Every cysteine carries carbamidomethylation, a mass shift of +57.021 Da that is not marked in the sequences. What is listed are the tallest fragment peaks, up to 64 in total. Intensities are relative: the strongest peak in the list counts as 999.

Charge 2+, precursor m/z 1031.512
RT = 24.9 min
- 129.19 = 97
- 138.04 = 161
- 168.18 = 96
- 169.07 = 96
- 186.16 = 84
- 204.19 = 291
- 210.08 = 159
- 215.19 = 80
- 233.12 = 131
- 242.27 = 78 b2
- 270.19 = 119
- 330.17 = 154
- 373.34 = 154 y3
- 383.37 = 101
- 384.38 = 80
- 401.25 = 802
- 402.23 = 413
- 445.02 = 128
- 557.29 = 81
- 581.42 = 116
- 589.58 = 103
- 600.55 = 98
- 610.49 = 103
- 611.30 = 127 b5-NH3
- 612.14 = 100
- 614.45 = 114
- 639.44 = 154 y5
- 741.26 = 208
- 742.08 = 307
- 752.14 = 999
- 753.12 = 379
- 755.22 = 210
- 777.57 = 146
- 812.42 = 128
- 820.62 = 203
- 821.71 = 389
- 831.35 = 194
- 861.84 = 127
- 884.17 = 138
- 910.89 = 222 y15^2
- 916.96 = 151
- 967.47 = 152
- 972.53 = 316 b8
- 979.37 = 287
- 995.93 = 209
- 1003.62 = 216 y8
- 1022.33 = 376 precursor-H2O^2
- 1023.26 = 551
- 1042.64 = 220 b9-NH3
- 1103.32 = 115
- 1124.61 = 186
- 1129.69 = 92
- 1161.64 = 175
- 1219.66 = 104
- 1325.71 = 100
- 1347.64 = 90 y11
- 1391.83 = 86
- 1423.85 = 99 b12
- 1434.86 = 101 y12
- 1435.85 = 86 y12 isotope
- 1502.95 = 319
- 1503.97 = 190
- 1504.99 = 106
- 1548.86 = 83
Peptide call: LQCILSEQSHQVHETPR, probability 99%
Modified residues: only the fixed ones
Chemical formula: C86H140N28O29S
Calculated mass: 2061.0062 Da
Intensity explained: 18%
Bonds covered: 7 of 16
Measured neutral mass: 2061.009 Da
Residues the ladder does not order: L1-Q2, C3-L5, E7-Q8, H10-V12, H13-E14, T15-R17

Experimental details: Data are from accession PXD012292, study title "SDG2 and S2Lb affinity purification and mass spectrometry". The biological source of the sample is Arabidopsis thaliana. Sample details: material: seedlings; time: 10 days old. The peptides come from proteins digested with trypsin. The instrument was Orbitrap Fusion. Fragment masses are of low resolution, good to about 0.5 m/z.